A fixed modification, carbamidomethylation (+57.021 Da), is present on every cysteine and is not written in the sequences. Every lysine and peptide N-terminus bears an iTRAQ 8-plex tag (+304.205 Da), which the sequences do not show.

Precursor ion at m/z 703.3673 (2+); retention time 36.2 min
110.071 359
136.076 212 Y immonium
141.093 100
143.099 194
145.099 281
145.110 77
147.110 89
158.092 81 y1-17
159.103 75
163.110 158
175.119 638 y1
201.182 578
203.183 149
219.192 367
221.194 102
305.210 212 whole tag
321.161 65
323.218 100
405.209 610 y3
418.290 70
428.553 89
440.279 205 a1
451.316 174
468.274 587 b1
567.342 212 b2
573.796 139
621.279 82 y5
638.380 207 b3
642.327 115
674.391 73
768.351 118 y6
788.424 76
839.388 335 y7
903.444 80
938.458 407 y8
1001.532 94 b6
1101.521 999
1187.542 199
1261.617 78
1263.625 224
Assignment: YVAFTDTER (0.99)
Mods: only the fixed ones; Chemical formula: C56[13C]7H96N15[15N]O20; Theoretical neutral mass: 1404.7192 Da; Mass error: +0.6 ppm; Matched intensity: 44%; Bonds covered: 6 of 8; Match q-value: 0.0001; Measured neutral mass: 1404.720 Da; Peptide ends: one end was not made by the enzyme; Order not fixed by the main ion series: T5-D6, T7-E8

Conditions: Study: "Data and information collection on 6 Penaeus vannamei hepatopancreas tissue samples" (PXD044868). In terms of species, the sample is from Penaeus vannamei. Conditions of this sample: material: hepatopancreas; treatment: white spot syndrome virus infection; time: 12 h post infection. The proteins were cleaved with trypsin. Acquisition was done on Q Exactive HF.